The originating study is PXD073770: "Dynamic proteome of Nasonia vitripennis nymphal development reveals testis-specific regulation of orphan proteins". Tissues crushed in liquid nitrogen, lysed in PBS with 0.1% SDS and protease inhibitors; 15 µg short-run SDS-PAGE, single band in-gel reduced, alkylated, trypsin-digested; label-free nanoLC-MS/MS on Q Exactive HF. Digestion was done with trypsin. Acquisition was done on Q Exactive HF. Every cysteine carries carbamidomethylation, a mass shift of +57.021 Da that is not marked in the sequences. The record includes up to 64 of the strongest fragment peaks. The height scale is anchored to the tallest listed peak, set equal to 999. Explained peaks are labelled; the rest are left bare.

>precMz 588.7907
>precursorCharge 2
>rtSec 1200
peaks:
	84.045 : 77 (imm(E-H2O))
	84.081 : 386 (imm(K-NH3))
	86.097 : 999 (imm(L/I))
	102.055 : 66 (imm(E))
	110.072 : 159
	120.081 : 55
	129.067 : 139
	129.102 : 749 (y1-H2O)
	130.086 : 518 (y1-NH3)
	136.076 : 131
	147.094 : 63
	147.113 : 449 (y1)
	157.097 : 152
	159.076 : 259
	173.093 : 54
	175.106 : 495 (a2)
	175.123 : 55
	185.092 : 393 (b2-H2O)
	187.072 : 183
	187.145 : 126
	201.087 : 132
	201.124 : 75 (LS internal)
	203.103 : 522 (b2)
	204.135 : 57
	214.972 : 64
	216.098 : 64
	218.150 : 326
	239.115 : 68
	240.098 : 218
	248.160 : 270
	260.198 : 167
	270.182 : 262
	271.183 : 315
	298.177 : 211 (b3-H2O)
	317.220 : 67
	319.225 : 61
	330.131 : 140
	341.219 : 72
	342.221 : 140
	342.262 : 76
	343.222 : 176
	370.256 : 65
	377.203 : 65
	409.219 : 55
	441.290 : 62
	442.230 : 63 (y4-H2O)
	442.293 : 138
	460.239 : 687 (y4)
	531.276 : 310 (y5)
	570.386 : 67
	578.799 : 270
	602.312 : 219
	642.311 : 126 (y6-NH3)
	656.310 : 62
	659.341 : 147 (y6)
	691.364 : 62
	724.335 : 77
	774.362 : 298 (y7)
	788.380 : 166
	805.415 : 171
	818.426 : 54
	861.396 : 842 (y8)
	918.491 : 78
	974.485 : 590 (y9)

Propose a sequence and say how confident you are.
{"TTLSDQAPSEK": 0.99}

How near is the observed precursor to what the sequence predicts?
We calculate m/z 588.7908, so the error is -0.1 ppm.

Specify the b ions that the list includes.
b2.

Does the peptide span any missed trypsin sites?
No, none.